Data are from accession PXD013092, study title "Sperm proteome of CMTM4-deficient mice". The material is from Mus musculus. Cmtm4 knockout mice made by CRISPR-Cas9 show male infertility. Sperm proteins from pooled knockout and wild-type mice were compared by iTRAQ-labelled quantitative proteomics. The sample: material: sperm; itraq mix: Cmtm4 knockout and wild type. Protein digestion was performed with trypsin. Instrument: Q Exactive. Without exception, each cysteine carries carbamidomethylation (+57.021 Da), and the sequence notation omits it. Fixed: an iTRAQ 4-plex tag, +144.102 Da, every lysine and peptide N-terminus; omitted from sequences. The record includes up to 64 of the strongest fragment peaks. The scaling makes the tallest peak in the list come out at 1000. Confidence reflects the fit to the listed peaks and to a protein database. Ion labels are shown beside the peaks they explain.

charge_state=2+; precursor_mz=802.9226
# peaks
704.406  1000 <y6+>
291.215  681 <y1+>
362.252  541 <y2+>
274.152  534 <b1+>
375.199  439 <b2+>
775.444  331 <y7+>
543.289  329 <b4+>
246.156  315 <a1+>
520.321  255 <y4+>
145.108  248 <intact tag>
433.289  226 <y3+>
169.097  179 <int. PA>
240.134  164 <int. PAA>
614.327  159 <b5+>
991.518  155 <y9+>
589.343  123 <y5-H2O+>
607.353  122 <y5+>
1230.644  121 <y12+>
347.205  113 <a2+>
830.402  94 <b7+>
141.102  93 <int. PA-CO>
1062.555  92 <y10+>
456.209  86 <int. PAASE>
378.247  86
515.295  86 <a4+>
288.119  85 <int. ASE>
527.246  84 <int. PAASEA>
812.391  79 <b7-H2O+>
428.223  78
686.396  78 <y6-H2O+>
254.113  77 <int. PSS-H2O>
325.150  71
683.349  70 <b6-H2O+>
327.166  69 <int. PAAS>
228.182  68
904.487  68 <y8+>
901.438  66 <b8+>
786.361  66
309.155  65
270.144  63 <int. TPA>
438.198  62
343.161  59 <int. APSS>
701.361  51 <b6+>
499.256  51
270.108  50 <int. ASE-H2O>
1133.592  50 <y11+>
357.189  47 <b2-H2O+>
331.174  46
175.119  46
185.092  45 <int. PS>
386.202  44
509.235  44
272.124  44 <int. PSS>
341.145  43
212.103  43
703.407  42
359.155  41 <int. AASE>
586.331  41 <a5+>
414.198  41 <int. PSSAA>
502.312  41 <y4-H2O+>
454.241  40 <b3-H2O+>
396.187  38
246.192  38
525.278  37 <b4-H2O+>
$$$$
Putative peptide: ETPAASEAPSSAAK (confidence 0.99)
PTMs: only the fixed ones; Elemental formula: C62[13C]6H113N17[15N]2O25; Explained intensity: 89%; Bonds covered: 13 of 13; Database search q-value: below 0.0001; Organism: Mus musculus; Observed mass: 1603.831 Da; Residues whose order the peaks leave open: none